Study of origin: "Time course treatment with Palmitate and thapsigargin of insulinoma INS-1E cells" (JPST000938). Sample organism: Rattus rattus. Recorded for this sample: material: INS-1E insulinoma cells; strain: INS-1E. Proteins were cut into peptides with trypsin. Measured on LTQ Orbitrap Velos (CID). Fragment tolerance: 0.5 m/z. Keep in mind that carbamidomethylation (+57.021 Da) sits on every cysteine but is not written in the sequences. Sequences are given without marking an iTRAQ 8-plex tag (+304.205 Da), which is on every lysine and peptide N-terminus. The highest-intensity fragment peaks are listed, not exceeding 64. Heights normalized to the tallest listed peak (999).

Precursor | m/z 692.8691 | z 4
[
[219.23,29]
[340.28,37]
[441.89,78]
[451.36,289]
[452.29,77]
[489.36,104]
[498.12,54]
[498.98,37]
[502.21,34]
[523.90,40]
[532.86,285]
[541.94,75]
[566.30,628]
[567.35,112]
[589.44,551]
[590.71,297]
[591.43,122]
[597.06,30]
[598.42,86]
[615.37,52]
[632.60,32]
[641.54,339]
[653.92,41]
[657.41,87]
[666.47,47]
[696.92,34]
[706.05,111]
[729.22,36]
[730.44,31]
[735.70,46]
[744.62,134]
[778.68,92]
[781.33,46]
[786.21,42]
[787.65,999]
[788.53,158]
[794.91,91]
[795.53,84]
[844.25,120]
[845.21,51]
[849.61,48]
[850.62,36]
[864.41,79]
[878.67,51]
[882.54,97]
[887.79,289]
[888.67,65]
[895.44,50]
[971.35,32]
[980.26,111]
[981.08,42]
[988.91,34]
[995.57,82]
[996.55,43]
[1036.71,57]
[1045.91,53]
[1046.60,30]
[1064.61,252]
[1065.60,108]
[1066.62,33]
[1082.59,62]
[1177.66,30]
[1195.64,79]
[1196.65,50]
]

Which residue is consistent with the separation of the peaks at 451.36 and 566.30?
The observed gap, 114.94, agrees with the residue mass of aspartate (D), 115.03.

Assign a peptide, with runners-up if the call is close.
  M[Oxidation]TLDTLSIYETPSM[Oxidation]GLLDK - 99%

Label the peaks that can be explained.
y11++ at 787.65, y2 at 566.30, y9++ at 641.54, y13++ at 887.79, y1 at 451.36, b7-H2O at 1064.61, b10++ at 744.62, y12++ at 844.25, y2 iso1 at 567.35, b15-H2O++ at 980.26, y10++ at 706.05, b7-H2O iso1 at 1065.60, b5 at 882.54, y11-H2O++ at 778.68, b11++ at 794.91, b8++ at 598.42, b6 at 995.57, b8 at 1195.64, b5-H2O at 864.41, b7 at 1082.59, b8 iso1 at 1196.65, y5 at 849.61, b3 at 666.47, b4 at 781.33, y3++ at 340.28, b8-H2O at 1177.66

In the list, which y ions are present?
y1, y2, y3, y5, y9, y10, y11, y12 and y13.

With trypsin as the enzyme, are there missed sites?
None present.

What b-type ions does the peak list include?
b3, b4, b5, b6, b7, b8, b10 and b11.